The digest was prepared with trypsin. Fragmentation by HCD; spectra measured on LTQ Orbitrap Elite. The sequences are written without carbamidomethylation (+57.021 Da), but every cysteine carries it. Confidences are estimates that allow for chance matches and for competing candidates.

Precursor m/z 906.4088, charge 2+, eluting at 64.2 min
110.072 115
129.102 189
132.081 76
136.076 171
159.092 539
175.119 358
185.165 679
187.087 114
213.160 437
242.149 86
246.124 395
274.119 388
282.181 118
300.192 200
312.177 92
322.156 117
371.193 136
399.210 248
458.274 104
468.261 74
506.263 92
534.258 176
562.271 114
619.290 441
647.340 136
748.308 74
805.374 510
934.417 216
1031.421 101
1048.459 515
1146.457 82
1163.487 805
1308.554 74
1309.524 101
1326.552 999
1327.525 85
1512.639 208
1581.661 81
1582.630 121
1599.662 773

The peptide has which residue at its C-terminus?
Arginine [R].

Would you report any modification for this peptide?
The answer is no.

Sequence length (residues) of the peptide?
14 residues in total.

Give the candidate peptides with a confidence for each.
IVSWYDNEWGYSHR (confidence 99%)

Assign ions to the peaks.
immonium H = 110.072, immonium Y = 136.076, immonium W = 159.092, y1+ = 175.119, a2+ = 185.165, b2+ = 213.160, SW-CO internal = 246.124, SW internal = 274.119, b3-H2O+ = 282.181, b3+ = 300.192, y2+ = 312.177, y3+ = 399.210, b4-H2O+ = 468.261, y4+ = 562.271, y5+ = 619.290, y11-NH3++ = 748.308, y6+ = 805.374, y7+ = 934.417, y8+ = 1048.459, y9-NH3+ = 1146.457, y9+ = 1163.487, y10-NH3+ = 1309.524, y10+ = 1326.552, y11+ = 1512.639, y12-H2O+ = 1581.661, y12-NH3+ = 1582.630, y12+ = 1599.662

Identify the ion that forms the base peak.
Peak at m/z 1326.552, assigned y10+: the last 10 residues (YDNEWGYSHR), charge 1+.

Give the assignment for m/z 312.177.
It is y2+ at m/z 312.177: the last 2 residues (HR), charge 1+.

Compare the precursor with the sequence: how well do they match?
m/z calculated: 906.4104. Resulting error: -1.8 ppm.